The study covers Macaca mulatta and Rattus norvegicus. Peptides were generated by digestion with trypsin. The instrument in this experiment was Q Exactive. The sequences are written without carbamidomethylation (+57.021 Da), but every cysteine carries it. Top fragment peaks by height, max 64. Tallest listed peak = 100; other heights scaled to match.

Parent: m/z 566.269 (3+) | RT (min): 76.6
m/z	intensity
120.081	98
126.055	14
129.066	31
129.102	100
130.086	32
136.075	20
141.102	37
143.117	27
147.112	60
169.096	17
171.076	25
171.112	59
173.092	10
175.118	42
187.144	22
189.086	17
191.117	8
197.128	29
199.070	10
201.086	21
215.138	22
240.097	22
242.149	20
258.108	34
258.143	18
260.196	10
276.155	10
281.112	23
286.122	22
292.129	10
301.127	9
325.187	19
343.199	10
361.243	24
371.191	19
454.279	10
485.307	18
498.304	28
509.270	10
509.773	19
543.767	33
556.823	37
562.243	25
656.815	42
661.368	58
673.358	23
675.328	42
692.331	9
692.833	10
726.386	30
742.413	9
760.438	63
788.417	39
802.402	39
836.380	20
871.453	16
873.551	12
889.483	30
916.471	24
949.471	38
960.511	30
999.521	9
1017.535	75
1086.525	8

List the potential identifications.
ESPAPEHFEQEQLR
Confidence: almost certain, 99%
Also possible: -

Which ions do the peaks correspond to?
120.081 [Imm-F] | 656.815 [y10 2+] | 175.118 [y1] | 802.402 [y6] | 949.471 [y7] | 543.767 [y8 2+] | 673.358 [y5] | 189.086 [a2] | 199.070 [b2-H2O] | 692.833 [y11 2+ isotope] | 692.331 [y11 2+] | 1086.525 [y8]
Likely co-fragmented peptide: LGAEVYHTLK (2+), giving 147.112 [y1] | 171.112 [b2] | 242.149 [b3] | 260.196 [y2] | 361.243 [y3] | 371.191 [b4] | 498.304 [y4] | 661.368 [y5] | 960.511 [y8] | 1017.535 [y9]